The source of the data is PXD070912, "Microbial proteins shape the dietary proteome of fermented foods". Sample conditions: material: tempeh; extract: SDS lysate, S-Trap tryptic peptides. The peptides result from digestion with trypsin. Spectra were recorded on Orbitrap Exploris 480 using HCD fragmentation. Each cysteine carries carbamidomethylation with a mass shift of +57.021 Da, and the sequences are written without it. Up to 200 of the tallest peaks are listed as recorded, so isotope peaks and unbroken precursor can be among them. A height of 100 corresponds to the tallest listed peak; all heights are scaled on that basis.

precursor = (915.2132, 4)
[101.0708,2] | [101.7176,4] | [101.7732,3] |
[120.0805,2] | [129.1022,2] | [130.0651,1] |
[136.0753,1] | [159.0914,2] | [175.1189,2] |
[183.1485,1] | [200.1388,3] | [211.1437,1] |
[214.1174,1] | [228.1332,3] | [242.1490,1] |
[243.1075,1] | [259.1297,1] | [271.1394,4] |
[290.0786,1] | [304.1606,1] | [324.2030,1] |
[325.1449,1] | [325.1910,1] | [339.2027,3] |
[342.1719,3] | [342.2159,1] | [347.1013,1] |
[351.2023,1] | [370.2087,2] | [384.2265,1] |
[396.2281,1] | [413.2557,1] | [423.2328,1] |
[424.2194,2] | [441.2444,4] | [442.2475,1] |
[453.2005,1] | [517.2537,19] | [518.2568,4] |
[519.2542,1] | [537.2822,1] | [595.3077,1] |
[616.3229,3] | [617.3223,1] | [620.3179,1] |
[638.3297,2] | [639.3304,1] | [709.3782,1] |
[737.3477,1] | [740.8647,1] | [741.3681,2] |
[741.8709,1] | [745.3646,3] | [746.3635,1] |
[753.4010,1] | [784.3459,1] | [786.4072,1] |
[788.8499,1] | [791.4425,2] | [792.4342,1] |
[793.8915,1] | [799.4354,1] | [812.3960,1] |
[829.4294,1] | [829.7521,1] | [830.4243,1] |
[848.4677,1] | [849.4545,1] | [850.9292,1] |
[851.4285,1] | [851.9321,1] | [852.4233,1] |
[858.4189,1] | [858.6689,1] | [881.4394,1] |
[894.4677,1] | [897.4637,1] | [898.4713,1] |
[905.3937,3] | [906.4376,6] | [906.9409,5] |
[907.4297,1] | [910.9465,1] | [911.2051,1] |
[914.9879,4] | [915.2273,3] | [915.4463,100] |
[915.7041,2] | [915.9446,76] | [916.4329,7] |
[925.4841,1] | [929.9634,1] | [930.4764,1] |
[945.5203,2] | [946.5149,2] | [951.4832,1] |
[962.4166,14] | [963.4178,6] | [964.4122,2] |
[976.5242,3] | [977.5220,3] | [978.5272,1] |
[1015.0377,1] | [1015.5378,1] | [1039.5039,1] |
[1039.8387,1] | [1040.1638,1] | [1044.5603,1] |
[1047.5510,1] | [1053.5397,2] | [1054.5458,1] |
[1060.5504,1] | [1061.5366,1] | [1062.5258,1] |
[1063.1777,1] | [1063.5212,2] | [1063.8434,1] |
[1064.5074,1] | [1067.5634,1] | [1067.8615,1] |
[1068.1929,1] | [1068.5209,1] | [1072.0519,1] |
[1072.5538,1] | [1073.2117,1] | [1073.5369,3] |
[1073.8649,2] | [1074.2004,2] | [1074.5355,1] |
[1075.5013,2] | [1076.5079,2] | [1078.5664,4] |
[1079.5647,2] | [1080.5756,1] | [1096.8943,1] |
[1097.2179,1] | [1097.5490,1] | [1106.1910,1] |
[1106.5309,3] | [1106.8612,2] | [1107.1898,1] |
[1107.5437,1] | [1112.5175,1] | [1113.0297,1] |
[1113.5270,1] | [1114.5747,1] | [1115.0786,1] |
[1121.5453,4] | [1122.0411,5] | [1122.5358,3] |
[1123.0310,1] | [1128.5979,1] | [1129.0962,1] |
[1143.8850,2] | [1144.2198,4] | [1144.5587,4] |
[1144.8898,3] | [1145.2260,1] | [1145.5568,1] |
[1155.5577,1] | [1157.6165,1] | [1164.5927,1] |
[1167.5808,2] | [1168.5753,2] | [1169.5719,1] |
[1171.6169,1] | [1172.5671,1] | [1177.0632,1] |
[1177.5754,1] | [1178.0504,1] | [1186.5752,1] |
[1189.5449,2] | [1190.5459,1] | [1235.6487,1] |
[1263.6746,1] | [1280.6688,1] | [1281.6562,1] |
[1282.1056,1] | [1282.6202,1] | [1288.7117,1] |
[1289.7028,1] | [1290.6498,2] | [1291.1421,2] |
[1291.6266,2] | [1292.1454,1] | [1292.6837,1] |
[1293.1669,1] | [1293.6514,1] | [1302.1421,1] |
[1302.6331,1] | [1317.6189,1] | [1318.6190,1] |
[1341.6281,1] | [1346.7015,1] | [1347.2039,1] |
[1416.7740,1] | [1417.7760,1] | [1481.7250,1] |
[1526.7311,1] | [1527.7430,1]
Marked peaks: {"175.12": "y1 +R", "517.25": "y4 +PMN", "259.13": "y4 2+", "616.32": "y5 +V", "745.36": "y6 +E", "905.39": "y7 +C", "453.20": "y7 2+", "962.42": "y8 +G", "1075.50": "y9 +L", "1189.54": "y10 +N", "1317.62": "y11 +Q", "1121.55": "y20 2+", "1290.65": "y23 2+ +PIQ", "1073.21": "y29 3+", "1096.89": "y30 3+ +A", "214.12": "b2 +VN", "271.14": "b3 +G", "370.21": "b4 +V", "441.24": "b5 +A", "791.44": "b9", "1078.57": "b11 +WT", "1288.71": "b13 +PI", "1416.77": "b14 +Q", "1114.57": "b22 2+", "1064.51": "y19-NH3 2+", "1177.06": "y21-NH3 2+", "423.23": "b5-H2O", "424.22": "b5-NH3", "1060.55": "b11-H2O", "1061.54": "b11-NH3", "1157.62": "b12-H2O", "342.22": "a4", "910.95": "prec-NH3 4+", "183.15": "int PI-CO", "200.14": "int NL-CO", "211.14": "int PI", "228.13": "int NL", "242.15": "int IQ", "243.11": "int QN", "290.08": "int CE", "339.20": "int PIQ", "347.10": "int GCE", "351.20": "int PGPV", "384.23": "int PASK", "537.28": "int PGPVW", "638.33": "int PGPVWT", "101.07": "imm. Q", "159.09": "imm. W", "442.25": "b5 iso1", "518.26": "y4 iso1", "617.32": "y5 iso1", "639.33": "int PGPVWT iso1", "746.36": "y6 iso1", "911.21": "prec-NH3 4+ iso1", "963.42": "y8 iso1", "1073.54": "y29 3+ iso1", "1073.86": "y29 3+ iso2", "1074.20": "y29 3+ iso3", "1076.51": "y9 iso1", "1079.56": "b11 iso1", "1080.58": "b11 iso2", "1115.08": "b22 2+ iso1", "1122.04": "y20 2+ iso1", "1122.54": "y20 2+ iso2", "1123.03": "y20 2+ iso3", "1190.55": "y10 iso1", "1291.14": "y23 2+ iso1", "1318.62": "y11 iso1", "1417.78": "b14 iso1"}
Putative peptide: VNGVAPGPVWTPIQPASKPAEMIQNLGCEVPMNR (confidence 0.99)
Calculated mass: 3656.8266 Da | Share of listed intensity explained: 30% | Bond coverage: 18 of 33 | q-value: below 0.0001 | Precursor neutral mass: 3656.824 Da